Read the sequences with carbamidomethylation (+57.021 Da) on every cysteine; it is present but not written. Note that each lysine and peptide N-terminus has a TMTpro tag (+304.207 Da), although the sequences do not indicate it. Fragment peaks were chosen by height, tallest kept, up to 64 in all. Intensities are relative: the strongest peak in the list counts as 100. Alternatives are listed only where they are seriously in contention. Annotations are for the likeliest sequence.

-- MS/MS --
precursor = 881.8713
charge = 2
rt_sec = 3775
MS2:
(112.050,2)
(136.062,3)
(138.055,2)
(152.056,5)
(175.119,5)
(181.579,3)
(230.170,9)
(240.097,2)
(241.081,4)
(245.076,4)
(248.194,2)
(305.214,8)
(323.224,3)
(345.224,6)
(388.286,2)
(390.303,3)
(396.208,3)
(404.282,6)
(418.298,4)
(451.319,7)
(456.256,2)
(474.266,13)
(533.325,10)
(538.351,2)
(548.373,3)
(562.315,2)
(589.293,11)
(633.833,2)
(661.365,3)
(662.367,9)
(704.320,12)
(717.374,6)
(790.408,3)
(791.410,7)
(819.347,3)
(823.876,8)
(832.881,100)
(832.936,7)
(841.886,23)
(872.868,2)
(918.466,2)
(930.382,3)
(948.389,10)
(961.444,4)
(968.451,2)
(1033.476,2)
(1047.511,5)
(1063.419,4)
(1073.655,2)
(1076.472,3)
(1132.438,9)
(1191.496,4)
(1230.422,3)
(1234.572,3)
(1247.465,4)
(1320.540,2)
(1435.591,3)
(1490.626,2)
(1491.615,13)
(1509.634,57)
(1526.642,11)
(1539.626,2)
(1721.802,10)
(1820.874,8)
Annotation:
175.119 y1
345.224 y3
474.266 y4
589.293 y5
704.320 y6
819.347 y7
948.389 y8
1063.419 y9
1230.422 y10
418.298 b1
533.325 b2
456.256 y4-H2O
930.382 y8-H2O
1132.438 y10-H3PO4
1247.465 y11-H3PO4
717.374 b4-H3PO4
961.444 b6-H3PO4
1076.472 b7-H3PO4
1191.496 b8-H3PO4
1320.540 b9-H3PO4
390.303 a1
832.881 precursor-H3PO4²⁺
872.868 precursor-H2O²⁺
245.076 internal-DE
305.214 tag ion
Rank 1: LDS(ph)DEDDDELGR
Reliability: almost certain, 99%
Mods: phosphorylation on S3
Calculated monoisotopic mass: 1761.7267 Da
Error: +0.8 ppm
Matched intensity: 49%
Bonds covered: 10 of 11
Organism: Mus musculus
Observed mass: 1761.728 Da

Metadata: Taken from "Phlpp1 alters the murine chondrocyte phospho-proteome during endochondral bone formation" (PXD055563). The sample was obtained from Mus musculus. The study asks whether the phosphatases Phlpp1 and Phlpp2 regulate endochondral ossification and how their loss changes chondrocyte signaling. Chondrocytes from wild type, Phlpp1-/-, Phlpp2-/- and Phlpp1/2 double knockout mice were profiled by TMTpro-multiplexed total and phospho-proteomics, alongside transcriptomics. Sample conditions: material: chondrocytes; extract: phosphopeptide enriched (Fe-NTA); fraction: 09. The enzyme used for digestion was trypsin. The spectra were recorded on Orbitrap Fusion Lumos.